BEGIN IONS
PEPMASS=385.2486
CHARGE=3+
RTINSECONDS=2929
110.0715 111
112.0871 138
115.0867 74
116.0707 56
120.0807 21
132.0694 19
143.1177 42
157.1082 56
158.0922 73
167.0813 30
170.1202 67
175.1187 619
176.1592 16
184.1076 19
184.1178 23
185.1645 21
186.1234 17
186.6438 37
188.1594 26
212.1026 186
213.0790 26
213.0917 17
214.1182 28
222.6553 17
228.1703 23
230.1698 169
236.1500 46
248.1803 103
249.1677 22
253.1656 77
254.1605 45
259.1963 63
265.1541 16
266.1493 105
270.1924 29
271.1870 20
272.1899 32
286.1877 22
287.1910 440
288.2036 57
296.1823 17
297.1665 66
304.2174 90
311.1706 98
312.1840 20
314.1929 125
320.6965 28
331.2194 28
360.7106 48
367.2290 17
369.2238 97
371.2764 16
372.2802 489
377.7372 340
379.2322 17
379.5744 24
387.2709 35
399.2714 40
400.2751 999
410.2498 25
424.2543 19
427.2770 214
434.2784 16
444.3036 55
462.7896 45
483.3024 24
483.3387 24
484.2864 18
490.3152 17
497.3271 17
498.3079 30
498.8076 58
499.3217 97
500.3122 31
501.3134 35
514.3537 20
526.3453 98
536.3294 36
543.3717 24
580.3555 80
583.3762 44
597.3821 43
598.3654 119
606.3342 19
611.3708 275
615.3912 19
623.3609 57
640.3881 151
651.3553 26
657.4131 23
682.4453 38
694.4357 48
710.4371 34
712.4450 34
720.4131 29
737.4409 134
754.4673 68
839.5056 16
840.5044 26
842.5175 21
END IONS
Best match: [+229.1629]-GIPNVLRR
Posterior probability: 0.99
Next best: none found
Modifications: a TMT 6/10/11-plex tag on the N-terminus
Theoretical neutral mass: 1152.7294 Da
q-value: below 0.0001
Organism: Equus caballus
Measured neutral mass: 1152.724 Da
Residues whose order the peaks leave open: none
What each peak is: y1 = 175.1187, y2 = 331.2194, y3 = 444.3036, y3++ = 222.6553, y4 = 543.3717, y4++ = 272.1899, y5 = 657.4131, y6 = 754.4673, y6++ = 377.7372, y7++ = 434.2784, b1 = 287.1910, b2 = 400.2751, b3 = 497.3271, b4 = 611.3708, b5 = 710.4371, b7++ = 490.3152, y1-H2O = 157.1082, y1-NH3 = 158.0922, y2-NH3 = 314.1929, y3-NH3 = 427.2770, y4-NH3 = 526.3453, y5-NH3 = 640.3881, y5-NH3++ = 320.6965, y6-NH3 = 737.4409, y6-NH3++ = 369.2238, a1 = 259.1963, a2 = 372.2802, a4 = 583.3762, a5 = 682.4453, precursor-NH3+++ = 379.5744, int. PN-CO = 184.1076, int. NV-CO = 186.1234, int. PN = 212.1026, int. NV = 214.1182, int. LR = 270.1924, int. PNV = 311.1706, int. IPNV = 424.2543, int. NVLR = 483.3024, int. PNVLR = 580.3555, R-NH3 immonium = 112.0871, cleaved tag = 230.1698

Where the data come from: Sample from Equus caballus. Snap-frozen gluteus medius lysed in RIPA with protease inhibitors, FASP trypsin digestion, TMT11 labelling, fractionation, 125 min PepMap RSLC nanoLC, Q Exactive HF-X, top-20 HCD (120k MS1, 45k MS2). The sample: strain: Thoroughbred; material: gluteus medius muscle; mixed groups: 5 RER-susceptible and 5 control horses in one TMT11 multiplex. Digestion was done with trypsin.